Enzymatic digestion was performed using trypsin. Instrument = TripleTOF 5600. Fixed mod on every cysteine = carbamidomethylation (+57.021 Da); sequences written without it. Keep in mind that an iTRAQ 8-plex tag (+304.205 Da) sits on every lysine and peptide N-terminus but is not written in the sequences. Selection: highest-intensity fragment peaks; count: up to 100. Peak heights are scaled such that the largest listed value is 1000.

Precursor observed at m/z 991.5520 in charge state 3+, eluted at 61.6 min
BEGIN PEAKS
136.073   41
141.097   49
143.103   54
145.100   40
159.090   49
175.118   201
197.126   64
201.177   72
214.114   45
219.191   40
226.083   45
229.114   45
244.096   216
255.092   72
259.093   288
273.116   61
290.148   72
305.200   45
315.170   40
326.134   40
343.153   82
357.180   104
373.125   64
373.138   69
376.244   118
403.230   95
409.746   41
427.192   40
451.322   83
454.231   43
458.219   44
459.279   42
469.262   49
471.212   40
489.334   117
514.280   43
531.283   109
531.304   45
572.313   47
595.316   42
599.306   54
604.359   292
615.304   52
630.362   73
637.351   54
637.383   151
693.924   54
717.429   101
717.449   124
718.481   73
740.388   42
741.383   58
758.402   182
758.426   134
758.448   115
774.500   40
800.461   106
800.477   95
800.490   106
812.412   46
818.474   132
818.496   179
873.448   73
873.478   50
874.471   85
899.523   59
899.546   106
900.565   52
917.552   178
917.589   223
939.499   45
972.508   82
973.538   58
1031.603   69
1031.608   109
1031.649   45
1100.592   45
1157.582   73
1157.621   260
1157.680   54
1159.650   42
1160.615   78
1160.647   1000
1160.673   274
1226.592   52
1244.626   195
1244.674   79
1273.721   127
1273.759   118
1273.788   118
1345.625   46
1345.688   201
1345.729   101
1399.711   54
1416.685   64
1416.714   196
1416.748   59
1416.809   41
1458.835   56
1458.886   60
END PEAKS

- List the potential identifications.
  AIDITVNELLAVATSGQVDQVQLDR [confident]

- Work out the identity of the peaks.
  y1 at 175.118 | y2-NH3 at 273.116 | y2 at 290.148 | internal NEL at 357.180 | b1 at 376.244 | y3 at 403.230 | b2 at 489.334 | y4 at 531.283 | b3 at 604.359 | y5 at 630.362 | b4 at 717.449 | y6-NH3 at 741.383 | y14²⁺ at 758.402 | y6 at 758.426 | b5-H2O at 800.477 | b5 at 818.496 | y7 at 873.448 | b6-H2O at 899.546 | b6 at 917.552 | y8 at 972.508 | b7 at 1031.603 | y10 at 1157.582 | b8 at 1160.647 | y11-H2O at 1226.592 | y11 at 1244.626 | b9 at 1273.721 | y12 at 1345.688 | y13 at 1416.714

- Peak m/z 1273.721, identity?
  The peak at m/z 1273.721 is b9: the first 9 residues (AIDITVNEL), charge 1+.

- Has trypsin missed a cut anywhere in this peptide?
  No.